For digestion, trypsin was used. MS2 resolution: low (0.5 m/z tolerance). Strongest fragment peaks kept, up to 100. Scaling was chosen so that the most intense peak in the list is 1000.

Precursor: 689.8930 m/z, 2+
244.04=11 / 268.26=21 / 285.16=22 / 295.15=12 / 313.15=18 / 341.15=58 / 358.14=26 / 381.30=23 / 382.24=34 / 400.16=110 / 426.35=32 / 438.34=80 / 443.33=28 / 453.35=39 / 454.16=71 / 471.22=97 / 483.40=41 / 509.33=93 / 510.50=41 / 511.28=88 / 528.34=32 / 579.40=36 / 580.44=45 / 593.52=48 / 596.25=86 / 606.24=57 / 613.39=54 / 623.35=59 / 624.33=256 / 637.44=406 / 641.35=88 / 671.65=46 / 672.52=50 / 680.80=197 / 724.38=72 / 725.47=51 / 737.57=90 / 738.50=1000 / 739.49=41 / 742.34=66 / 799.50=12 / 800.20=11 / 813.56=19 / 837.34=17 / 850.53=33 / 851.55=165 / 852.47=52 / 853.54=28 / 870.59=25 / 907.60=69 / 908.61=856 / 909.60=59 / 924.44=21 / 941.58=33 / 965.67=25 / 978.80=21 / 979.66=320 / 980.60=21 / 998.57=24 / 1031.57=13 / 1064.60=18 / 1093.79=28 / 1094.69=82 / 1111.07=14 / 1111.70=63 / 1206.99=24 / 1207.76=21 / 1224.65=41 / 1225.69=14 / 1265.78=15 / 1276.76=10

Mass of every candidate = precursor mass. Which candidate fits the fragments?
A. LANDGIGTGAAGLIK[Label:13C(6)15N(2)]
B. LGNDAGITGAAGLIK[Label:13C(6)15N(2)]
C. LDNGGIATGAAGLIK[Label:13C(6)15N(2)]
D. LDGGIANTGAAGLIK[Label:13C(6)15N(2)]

Option B. Matched b and y ions: 20 for A, 25 for B, 18 for C and 19 for D.

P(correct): 0.99
Fragment annotation:
- y8, 738.50
- y10, 908.61
- y7, 637.44
- y11, 979.66
- b7-NH3, 624.33
- precursor-H2O++, 680.80
- y9, 851.55
- b4, 400.16
- b5, 471.22
- y5, 509.33
- b7, 641.35
- b6-NH3, 511.28
- y12, 1094.69
- y4, 438.34
- b8-H2O, 724.38
- b5-NH3, 454.16
- b8, 742.34
- b13, 1111.70
- b7-H2O, 623.35
- y10 isotope, 909.60
- a7, 613.39
- y6, 580.44
- y5 isotope, 510.50
- y8 isotope, 739.49
- b14, 1224.65
- b5-H2O, 453.35
- b4-H2O, 382.24
- b11, 941.58
- y9++, 426.35
- b6, 528.34
- a5, 443.33
- b10, 870.59
- b12, 998.57
- y3, 381.30
- b3, 285.16
- y2, 268.26
- b11-NH3, 924.44
- b14 isotope, 1225.69
- b9, 799.50